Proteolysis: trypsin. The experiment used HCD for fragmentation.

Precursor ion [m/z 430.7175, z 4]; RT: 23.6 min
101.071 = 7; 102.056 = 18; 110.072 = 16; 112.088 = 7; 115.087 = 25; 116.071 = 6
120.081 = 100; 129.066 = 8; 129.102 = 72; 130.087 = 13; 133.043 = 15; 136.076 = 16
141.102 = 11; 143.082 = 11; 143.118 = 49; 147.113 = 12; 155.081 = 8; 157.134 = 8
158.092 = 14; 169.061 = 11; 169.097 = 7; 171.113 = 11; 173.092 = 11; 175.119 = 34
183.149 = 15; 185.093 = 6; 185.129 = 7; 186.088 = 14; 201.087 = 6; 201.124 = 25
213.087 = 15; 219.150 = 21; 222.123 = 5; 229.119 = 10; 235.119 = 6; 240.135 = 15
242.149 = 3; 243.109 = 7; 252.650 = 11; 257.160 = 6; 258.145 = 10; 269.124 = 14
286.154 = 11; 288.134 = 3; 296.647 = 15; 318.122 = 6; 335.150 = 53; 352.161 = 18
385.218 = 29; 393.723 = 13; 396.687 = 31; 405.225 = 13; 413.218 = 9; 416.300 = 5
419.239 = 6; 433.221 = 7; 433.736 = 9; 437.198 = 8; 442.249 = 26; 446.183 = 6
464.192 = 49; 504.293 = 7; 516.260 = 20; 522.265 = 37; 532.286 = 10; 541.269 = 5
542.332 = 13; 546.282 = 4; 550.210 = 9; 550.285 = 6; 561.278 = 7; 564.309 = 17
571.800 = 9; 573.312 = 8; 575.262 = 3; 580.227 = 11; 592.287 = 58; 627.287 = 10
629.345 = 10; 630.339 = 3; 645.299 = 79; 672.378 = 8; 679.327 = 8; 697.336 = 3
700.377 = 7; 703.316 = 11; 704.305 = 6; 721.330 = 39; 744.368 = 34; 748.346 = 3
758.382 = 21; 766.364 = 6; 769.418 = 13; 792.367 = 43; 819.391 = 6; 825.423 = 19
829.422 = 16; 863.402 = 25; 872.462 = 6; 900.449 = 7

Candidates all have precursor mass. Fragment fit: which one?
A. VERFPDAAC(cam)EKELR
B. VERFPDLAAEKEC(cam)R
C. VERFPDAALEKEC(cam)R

Answer: B

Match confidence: almost certain
Explained peaks: Imm-F at 120.081; y4 at 592.287; y2 at 335.150; y3 at 464.192; y6 at 792.367; y5 at 721.330; y1 at 175.119; b6 at 744.368; y6(2+) at 396.687; b3 at 385.218; y7 at 863.402; a2 at 201.124; internal-RFPD at 516.260; y5-18(2+) at 352.161; Imm-E at 102.056; y4(2+) at 296.647; Imm-C(cam) at 133.043; y1-17 at 158.092; y5-18 at 703.316; b4 at 532.286; b2 at 229.119; b5 at 629.345; a4 at 504.293; Imm-R-17 at 112.088; internal-ERF at 433.221; y3-18 at 446.183; y5-17 at 704.305; y2-17 at 318.122; y4-17 at 575.262; y4-17(2+) at 288.134